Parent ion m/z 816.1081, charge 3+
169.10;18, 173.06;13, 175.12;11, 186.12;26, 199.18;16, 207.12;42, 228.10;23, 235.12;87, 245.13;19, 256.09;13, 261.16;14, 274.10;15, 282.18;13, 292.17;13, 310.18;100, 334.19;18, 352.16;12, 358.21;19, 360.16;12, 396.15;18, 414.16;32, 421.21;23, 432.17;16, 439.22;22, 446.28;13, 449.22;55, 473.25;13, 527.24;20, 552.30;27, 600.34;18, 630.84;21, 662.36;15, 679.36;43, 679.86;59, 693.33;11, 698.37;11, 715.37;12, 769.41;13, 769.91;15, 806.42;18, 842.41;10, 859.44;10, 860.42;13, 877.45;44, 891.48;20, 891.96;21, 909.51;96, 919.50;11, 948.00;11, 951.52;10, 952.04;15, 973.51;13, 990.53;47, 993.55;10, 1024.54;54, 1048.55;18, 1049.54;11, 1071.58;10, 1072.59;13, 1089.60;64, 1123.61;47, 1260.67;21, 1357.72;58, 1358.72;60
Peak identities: 310.18 y2 | 909.51 y7 | 235.12 internal-PH | 1089.60 b10 | 1358.72 y11+i | 679.86 y11²⁺+i | 1357.72 y11 | 449.22 internal-PHVD | 1024.54 y8 | 990.53 b9 | 1123.61 y9 | 877.45 b8 | 679.36 y11²⁺ | 207.12 internal-PH-CO | 414.16 b5-H2O | 552.30 y4 | 421.21 y3-H2O | 439.22 y3 | 1260.67 y10 | 630.84 y10²⁺ | 527.24 b6-H2O | 245.13 internal-PF | 358.21 internal-PFI | 334.19 internal-VPH | 600.34 internal-PFILE | 432.17 b5 | 274.10 b3 | 662.36 b12²⁺ | 769.91 b14²⁺+i | 261.16 internal-FL | 256.09 b3-H2O | 446.28 internal-IK[Carbamidomethyl]F | 292.17 y2-H2O | 769.41 b14²⁺ | 1072.59 b10-H2O+i | 860.42 b8-NH3 | 173.06 b2 | 352.16 internal-HVD | 360.16 internal-DPF | 948.00 b17²⁺ | 1071.58 b10-H2O | 951.52 y15²⁺
Suggested sequence: DGTGTIK[Carbamidomethyl]FLVPHVDPFILEYK - 75%
Observed mass: 2445.302 Da

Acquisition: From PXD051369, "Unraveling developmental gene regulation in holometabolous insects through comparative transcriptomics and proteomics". The sample comes from Bombyx mori. The digest was prepared with trypsin. Instrument = Orbitrap Exploris 480; fragmentation = HCD.